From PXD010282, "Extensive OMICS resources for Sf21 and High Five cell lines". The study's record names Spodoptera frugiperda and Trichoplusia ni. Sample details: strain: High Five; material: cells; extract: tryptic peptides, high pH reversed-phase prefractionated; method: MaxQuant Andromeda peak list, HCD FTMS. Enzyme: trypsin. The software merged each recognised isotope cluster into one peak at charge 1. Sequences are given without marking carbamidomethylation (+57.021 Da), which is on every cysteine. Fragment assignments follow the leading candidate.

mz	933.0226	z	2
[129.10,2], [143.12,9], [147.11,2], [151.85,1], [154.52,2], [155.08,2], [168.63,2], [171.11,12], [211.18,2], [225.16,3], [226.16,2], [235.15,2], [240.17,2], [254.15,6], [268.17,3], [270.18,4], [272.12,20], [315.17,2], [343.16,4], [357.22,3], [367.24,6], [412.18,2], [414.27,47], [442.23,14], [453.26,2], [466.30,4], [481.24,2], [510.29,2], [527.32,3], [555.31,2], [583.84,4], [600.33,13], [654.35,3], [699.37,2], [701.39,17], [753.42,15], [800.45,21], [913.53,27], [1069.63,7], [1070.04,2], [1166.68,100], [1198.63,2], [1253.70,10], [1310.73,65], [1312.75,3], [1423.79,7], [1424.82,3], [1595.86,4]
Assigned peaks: 129.10: y1-H2O, 143.12: a2, 147.11: y1, 155.08: internal PG, 171.11: b2, 254.15: internal PGV, 268.17: internal PGI, 270.18: b3, 272.12: internal VGD, 343.16: internal GDIG, 367.24: internal PGVI, 414.27: y4, 442.23: b5, 466.30: internal PGVIV, 527.32: a6, 555.31: b6, 583.84: y12++, 600.33: y6, 699.37: b8, 701.39: y7, 800.45: y8, 913.53: y9, 1069.63: y11, 1166.68: y12, 1253.70: y13, 1310.73: y14, 1423.79: y15, 1595.86: y17
Candidate sequences:
- GIVGDIGSPGVIVTGEPGIK | near certain
PTMs: none | Molecular formula: C83H141N21O27 | Calculated mass: 1864.0306 Da | Precursor mass error: +0.0 ppm | Matched intensity: 88% | Cleavages seen: 13 of 19 | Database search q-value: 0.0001 | Protein match: Collagen alpha-1(IV) chain (LOC113501211, A0A7E5WD26) | Location: 1062-1081 | Precursor neutral mass: 1864.031 Da | Residues the ladder does not order: G1-I2, G4-D5, G10-V11, G15-E16, P17-I19